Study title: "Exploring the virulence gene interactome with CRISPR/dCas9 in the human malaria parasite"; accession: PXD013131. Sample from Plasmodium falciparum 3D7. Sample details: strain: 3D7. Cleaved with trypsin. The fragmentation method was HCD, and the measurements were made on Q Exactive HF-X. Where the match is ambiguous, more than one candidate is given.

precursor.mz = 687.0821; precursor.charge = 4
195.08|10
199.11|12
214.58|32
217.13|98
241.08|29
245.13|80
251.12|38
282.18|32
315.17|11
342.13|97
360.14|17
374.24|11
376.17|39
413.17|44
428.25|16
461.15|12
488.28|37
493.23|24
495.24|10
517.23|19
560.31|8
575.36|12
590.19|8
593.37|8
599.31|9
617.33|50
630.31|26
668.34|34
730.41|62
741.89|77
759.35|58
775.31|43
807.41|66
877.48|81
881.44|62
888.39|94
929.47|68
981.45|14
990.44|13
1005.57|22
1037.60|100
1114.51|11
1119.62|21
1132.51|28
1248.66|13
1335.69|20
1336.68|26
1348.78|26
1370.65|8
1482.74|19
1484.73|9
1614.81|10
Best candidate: IGKESDEEPFMFSENKFLENQVK
How sure: near certain
Modified residues: none
Elemental formula: C122H185N29O41S
Monoisotopic mass: 2744.3003 Da
Error: -0.4 ppm
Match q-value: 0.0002
Protein match: Rhoptry-associated protein 1 (PF3D7_1410400, Q8ILZ1)
Position in protein: 265-287
Organism: Plasmodium falciparum
Precursor neutral mass: 2744.299 Da
Order not shown by the fragments: I1-E4, S5-D6, Q21-K23
Peak assignments: y3 = 374.24; y4 = 488.28; y5 = 617.33; y6 = 730.41; y7 = 877.48; y8 = 1005.57; y9 = 1119.62; y9++ = 560.31; y10 = 1248.66; y11 = 1335.69; y11++ = 668.34; y12 = 1482.74; y12++ = 741.89; y13++ = 807.41; y15++ = 929.47; b4 = 428.25; b6 = 630.31; b7 = 759.35; b8 = 888.39; b9++ = 493.23; b10 = 1132.51; y5-H2O = 599.31; b3-NH3 = 282.18; b10-H2O = 1114.51; internal-PF-CO = 217.13; internal-PF = 245.13; internal-GKE = 315.17; internal-PFM = 376.17; internal-ESDE = 461.15; y11 iso1 = 1336.68